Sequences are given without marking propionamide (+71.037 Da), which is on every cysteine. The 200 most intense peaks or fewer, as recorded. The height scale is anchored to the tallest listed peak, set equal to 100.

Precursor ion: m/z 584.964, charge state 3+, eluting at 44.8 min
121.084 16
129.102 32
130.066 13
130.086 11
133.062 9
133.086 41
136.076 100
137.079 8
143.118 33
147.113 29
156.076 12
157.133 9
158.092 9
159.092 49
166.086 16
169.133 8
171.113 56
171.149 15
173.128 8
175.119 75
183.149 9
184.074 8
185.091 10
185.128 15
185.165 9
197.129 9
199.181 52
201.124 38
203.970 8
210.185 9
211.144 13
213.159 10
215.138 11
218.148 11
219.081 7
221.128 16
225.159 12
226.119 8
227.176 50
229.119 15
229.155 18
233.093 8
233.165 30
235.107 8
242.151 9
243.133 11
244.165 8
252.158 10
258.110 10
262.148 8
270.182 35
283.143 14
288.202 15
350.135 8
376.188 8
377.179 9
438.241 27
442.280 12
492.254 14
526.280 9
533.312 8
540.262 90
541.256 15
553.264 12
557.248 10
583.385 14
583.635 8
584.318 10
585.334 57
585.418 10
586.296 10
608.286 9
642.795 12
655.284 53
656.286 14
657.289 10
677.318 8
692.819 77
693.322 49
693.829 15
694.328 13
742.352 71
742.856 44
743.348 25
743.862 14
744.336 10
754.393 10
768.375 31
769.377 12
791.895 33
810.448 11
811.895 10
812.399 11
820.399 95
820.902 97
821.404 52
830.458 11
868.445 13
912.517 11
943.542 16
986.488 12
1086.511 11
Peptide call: no peptide assigned
Precursor neutral mass: 1751.870 Da

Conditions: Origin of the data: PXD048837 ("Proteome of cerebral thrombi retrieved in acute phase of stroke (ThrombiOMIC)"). Organism of origin: Homo sapiens. Sample details: material: cerebral thrombus; clinical group: acute ischemic stroke with large vessel occlusion; treatment: mechanical thrombectomy; extract: gel portion 130-40 kDa, in-gel tryptic digest. Proteolysis: trypsin. How were the spectra acquired? On Q Exactive, using HCD.